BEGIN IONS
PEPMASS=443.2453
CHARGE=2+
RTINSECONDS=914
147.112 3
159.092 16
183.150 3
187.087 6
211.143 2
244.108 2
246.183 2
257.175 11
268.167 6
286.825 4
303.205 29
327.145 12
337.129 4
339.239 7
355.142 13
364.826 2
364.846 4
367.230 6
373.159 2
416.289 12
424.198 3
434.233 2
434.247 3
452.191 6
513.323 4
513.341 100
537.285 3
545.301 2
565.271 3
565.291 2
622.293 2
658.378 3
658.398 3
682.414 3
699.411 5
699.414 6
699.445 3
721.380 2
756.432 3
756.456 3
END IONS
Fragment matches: 513.34 (y5), 303.21 (y3), 159.09 (immonium W), 355.14 (b3-H2O), 416.29 (y4), 257.18 (y5²⁺), 699.41 (y6), 268.17 (int. PIG), 452.19 (b4-H2O), 183.15 (int. PI-CO), 147.11 (y1), 565.27 (b5-H2O), 756.43 (y7), 622.29 (b6-H2O), 244.11 (int. GW), 434.23 (prec-H2O²⁺), 211.14 (int. PI), 246.18 (y2), 721.38 (b7-H2O)
Candidate: EGWPIGVK - secure
Modifications: none; Formula: C42H64N10O11; Monoisotopic mass: 884.4756 Da; Matched intensity: 73%; Backbone bonds with an ion: 7 of 7

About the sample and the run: Proteolysis was carried out with trypsin. MS used: Q Exactive HF.